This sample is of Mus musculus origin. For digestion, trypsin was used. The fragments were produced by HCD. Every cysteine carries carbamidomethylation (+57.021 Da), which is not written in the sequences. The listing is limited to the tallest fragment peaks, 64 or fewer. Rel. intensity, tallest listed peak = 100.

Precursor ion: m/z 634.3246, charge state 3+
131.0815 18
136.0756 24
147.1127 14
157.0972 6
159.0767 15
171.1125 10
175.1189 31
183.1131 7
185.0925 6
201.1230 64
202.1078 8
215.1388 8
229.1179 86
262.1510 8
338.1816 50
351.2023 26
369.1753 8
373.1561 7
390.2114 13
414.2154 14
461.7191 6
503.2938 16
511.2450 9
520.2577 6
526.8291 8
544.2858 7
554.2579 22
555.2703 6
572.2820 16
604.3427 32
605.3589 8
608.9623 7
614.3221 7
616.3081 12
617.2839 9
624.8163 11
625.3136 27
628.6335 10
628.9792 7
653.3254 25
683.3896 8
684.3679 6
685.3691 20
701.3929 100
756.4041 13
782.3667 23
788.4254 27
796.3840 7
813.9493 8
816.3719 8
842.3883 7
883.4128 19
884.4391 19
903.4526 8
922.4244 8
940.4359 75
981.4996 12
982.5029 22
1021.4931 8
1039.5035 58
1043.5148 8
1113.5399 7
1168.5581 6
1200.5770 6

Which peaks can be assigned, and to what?
701.3929: y6
604.3427: y5
175.1189: y1
788.4254: y7
351.2023: y6^2+
136.0756: immonium Y
685.3691: b6
131.0815: a2
572.2820: b5
503.2938: y4
159.0767: b2
414.2154: LYH internal
756.4041: b7
390.2114: y3
683.3896: y6-18
262.1510: y2
903.4526: y8
544.2858: a5
1113.5399: b10
1200.5770: b11
684.3679: y6-17

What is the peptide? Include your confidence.
SALYHIAQNDSPTLQSR - confident

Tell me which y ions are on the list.
y1, y2, y3, y4, y5, y6, y7 and y8.